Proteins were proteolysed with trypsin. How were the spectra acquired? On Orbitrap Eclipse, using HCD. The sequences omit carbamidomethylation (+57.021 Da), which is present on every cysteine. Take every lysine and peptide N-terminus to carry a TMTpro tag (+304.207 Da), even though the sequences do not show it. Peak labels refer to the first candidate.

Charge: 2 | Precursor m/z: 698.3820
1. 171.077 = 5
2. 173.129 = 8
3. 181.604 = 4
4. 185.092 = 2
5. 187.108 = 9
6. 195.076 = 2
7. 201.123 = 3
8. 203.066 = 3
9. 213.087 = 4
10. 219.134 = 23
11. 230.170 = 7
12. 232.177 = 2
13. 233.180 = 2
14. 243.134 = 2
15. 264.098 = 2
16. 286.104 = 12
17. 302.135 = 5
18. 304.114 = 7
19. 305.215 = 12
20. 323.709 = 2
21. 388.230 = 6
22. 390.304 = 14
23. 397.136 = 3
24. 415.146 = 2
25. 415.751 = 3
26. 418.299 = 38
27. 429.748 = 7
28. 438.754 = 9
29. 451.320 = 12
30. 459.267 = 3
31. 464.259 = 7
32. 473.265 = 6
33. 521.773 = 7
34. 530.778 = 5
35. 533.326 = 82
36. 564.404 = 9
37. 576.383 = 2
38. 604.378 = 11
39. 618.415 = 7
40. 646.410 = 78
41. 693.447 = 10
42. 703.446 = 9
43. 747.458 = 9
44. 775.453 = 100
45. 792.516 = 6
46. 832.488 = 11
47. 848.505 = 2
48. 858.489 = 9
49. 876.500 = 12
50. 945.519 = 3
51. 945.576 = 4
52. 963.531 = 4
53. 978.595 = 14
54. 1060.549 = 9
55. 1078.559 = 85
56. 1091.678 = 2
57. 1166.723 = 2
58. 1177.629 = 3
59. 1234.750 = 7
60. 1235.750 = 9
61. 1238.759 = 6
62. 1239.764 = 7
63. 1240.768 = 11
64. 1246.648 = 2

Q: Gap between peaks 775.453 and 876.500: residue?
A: Spacing 101.047 -> threonine (T), residue mass 101.048.

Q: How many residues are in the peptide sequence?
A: 10 amino acid residues.

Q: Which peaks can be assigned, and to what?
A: 219.134 (y2+ +SL), 418.299 (b1+ +L), 533.326 (b2+ +D), 646.410 (b3+ +I), 775.453 (b4+ +E), 876.500 (b5+ +T), 963.531 (b6+ +S), 1078.559 (b7+ +D), 1177.629 (b8+ +V), 201.123 (y2-H2O+), 858.489 (b5-H2O+), 945.519 (b6-H2O+), 1060.549 (b7-H2O+), 1246.648 (b9-H2O+), 390.304 (a1+), 618.415 (a3+), 747.458 (a4+), 848.505 (a5+), 187.108 (int(VS)), 203.066 (int(SD)), 243.134 (int(IE)), 286.104 (int(TSD-H2O)), 302.135 (int(SDV)), 304.114 (int(TSD)), 305.215 (whole tag)

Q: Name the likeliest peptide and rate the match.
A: LDIETSDVSL (99%)

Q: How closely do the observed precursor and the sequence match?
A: That is an error of +2.1 ppm, since the calculated m/z is 698.3805.